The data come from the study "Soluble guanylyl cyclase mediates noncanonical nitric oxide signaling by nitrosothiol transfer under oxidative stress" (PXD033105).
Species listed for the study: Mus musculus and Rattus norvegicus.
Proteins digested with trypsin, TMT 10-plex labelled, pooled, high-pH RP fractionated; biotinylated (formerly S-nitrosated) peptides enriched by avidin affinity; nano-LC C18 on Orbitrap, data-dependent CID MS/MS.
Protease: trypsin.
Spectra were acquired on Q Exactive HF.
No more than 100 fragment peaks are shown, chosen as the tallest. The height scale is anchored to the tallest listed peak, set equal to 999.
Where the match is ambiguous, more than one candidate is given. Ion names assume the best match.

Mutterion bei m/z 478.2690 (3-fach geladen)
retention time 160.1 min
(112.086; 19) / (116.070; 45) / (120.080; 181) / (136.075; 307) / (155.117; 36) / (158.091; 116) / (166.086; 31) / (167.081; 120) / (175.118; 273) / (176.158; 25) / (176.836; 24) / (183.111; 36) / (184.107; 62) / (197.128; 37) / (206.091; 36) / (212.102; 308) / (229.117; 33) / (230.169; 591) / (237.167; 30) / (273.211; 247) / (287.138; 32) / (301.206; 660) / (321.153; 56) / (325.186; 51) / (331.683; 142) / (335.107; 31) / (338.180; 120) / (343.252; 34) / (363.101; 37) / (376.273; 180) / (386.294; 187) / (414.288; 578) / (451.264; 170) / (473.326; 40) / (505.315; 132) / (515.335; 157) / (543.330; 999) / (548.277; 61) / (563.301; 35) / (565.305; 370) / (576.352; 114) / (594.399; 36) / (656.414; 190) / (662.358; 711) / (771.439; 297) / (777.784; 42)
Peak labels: 112.09 [imm(R-NH3)], 136.08 [imm(Y)], 158.09 [y1-NH3], 175.12 [y1], 184.11 [PN-CO internal], 212.10 [PN internal], 229.12 [LD internal], 230.17 [cleaved tag], 273.21 [a1], 301.21 [b1], 321.15 [y2-NH3], 325.19 [PNL internal], 331.68 [y5++], 338.18 [y2], 386.29 [a2], 414.29 [b2], 451.26 [y3], 515.34 [a3], 543.33 [b3], 548.28 [y4-NH3], 565.31 [y4], 656.41 [b4], 662.36 [y5], 771.44 [b5]
Candidate: [TMT6plex]-ALELDPNLYR - near certain
Modified residues: a TMT 6/10/11-plex tag on the N-terminus; Monoisotopic mass: 1431.7925 Da; Error: -5.1 ppm; Intensity explained: 84%; Stretches of unproven order: none